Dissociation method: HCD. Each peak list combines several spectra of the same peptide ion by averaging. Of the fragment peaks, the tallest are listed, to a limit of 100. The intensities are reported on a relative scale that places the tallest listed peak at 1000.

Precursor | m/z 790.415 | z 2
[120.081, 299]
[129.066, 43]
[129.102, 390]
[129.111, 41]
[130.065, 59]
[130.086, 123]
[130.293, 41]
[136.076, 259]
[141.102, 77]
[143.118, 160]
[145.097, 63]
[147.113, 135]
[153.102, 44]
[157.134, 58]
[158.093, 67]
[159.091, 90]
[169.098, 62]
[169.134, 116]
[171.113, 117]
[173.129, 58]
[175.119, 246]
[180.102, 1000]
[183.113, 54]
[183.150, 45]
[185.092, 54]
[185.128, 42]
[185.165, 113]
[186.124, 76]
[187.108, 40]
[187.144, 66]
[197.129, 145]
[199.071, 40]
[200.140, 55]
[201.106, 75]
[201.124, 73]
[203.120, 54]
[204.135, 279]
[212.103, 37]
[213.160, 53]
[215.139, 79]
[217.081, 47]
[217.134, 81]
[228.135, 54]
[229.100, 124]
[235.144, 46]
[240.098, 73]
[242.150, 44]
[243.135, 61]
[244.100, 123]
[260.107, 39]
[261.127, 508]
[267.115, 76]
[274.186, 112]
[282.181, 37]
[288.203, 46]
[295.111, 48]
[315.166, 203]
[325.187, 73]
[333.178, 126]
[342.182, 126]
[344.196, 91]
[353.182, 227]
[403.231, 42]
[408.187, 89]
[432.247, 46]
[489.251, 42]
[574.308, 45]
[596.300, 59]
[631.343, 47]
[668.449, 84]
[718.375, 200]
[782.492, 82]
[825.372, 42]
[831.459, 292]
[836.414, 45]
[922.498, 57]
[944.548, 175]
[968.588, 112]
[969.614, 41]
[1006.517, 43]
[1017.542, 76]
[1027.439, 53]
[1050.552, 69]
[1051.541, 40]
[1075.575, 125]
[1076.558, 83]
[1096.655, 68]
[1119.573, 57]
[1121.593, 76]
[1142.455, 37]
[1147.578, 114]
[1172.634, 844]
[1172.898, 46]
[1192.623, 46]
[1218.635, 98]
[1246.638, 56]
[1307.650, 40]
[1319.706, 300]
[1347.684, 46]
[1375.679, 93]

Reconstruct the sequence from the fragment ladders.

With m/z 790.415 and charge 2+, the precursor has a neutral mass of 1578.815 Da.

The y series goes from the C-terminus, and its starting value is water plus a proton (19.018):
y1 175.119: +156.101 = R
y2 274.186: +99.067 = V
y3 403.231: +129.045 = E
y5 631.343: +228.112 = a gap that fits D + L/I, or E + V, or M + P (order open)
y6 718.375: +87.032 = S
y7 831.459: +113.084 = L/I
y8 944.548: +113.089 = L/I
y9 1075.575: +131.027 = M
y10 1172.634: +97.059 = P
y11 1319.706: +147.072 = F
Remainder from the last y ion to MH+: 260.12 = a gap that fits L/I + M(+15.99), or P + Y (order open)

Together the steps give <260.12>FPMLLS<228.112>EVR, with each open stretch written as its mass. Read L as L or I.

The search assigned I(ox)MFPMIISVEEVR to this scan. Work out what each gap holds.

260.12 = I(ox)M (calculated 260.119)
228.112 = VE (calculated 228.111)
Total: 1578.815 Da calculated, 1578.815 Da from the precursor.

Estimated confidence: 99%
Peaks accounted for: F immonium = 120.081 | R immonium = 129.111 | y1-NH3 = 158.093 | y1 = 175.119 | b2 = 261.127 | y2 = 274.186 | int(PMI) = 342.182 | y3 = 403.231 | int(FPMI) = 489.251 | y5 = 631.343 | y6 = 718.375 | y7 = 831.459 | y8 = 944.548 | y9 = 1075.575 | y10 = 1172.634 | y11 = 1319.706